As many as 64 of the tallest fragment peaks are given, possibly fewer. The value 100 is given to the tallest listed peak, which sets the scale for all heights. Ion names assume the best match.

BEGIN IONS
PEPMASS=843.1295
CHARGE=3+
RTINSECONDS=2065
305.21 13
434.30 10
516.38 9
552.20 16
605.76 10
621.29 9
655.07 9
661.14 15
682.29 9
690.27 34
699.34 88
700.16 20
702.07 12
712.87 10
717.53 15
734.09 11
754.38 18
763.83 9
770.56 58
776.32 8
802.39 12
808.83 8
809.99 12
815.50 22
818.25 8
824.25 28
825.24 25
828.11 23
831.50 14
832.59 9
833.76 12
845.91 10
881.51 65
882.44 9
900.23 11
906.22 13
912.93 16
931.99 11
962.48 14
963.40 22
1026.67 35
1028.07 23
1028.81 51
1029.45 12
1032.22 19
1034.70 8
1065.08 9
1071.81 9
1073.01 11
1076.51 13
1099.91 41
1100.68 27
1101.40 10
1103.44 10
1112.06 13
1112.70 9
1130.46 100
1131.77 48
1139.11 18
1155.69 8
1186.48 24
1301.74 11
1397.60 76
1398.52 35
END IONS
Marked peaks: y3 305.21 | y4 434.30 | y7 824.25 | y8 881.51 | y11 1186.48 | y13 1397.60 | y13++ 699.34 | y17++ 906.22 | y18++ 962.48 | y19++ 1026.67 | y20++ 1099.91 | b6 717.53 | b9++ 516.38 | b10 1130.46 | b20++ 1112.06 | y13-H2O++ 690.27 | y6 or b18+++ 661.14 | y8 isotope 882.44 | y13 isotope 1398.52
Call: TVQFKISKVVPNSAFGYNLETGK 99%
PTMs: none
Precursor mass error: +7.3 ppm
Matched intensity: 47%
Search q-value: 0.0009
Protein match: Prophage P2a protein 7 extracellular protein with lipoprotein anchor (lp_2450, F9UQY9)
Measured neutral mass: 2526.367 Da
Order not shown by the fragments: T1-Q3, S7-V9, P11-N12, S13-F15, Y17-L19, T21-K23

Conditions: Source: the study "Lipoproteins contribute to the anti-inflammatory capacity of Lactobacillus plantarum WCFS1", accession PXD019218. Source species: Lactiplantibacillus plantarum WCFS1. The sample: strain: WCFS1; material: culture supernatant proteins; medium: chemically defined medium; extract: TCA precipitation, SDS-PAGE gel slices; genotype: lgt deletion mutant; fraction: gel slice 5. The digestion used trypsin. MS instrument: LTQ Orbitrap | fragmentation: CID. Fragment masses are of low resolution, good to about 0.5 m/z.